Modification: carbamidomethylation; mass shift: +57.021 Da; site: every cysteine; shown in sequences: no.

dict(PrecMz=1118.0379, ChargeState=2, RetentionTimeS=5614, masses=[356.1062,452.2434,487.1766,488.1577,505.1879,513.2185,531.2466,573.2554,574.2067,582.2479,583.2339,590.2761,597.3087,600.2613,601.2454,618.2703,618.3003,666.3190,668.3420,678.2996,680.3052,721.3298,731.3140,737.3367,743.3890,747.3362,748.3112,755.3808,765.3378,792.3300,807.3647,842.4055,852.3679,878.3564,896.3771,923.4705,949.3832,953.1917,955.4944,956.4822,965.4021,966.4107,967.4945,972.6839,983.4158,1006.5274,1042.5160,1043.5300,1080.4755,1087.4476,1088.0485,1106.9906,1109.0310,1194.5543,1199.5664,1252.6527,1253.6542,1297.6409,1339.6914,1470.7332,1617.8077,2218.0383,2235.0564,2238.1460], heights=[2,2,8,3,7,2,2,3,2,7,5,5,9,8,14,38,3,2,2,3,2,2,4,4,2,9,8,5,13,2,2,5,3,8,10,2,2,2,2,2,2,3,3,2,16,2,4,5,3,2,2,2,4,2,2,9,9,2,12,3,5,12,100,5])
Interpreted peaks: 2235.0564 -> parent, 618.2703 -> b6, 983.4158 -> b9, 601.2454 -> b6-NH3, 765.3378 -> b7, 1339.6914 -> y13, 896.3771 -> b8, 1253.6542 -> y12 iso1, 747.3362 -> b7-H2O, 1252.6527 -> y12, 597.3087 -> y5, 487.1766 -> b5-H2O, 600.2613 -> b6-H2O, 878.3564 -> b8-H2O, 748.3112 -> b7-NH3, 505.1879 -> b5, 755.3808 -> y7, 1617.8077 -> y15, 590.2761 -> a6, 842.4055 -> y8, 1109.0310 -> parent-H2O++, 1042.5160 -> y10, 1080.4755 -> b10, 1470.7332 -> y14, 488.1577 -> b5-NH3, 955.4944 -> y9, 668.3420 -> y6, 965.4021 -> b9-H2O
Best candidate: SSESNIFMSPISISSAFAMTK [99%]
Theoretical neutral mass: 2234.0599 Da
Explained intensity: 76%
Bond coverage: 12 of 20
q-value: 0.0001
Measured neutral mass: 2234.061 Da
Stretches of unproven order: S1-N5, F17-K21

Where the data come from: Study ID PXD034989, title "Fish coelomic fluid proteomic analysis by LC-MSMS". Enzymatic digestion was performed using trypsin. The experiment used timsTOF Pro as its mass spectrometer.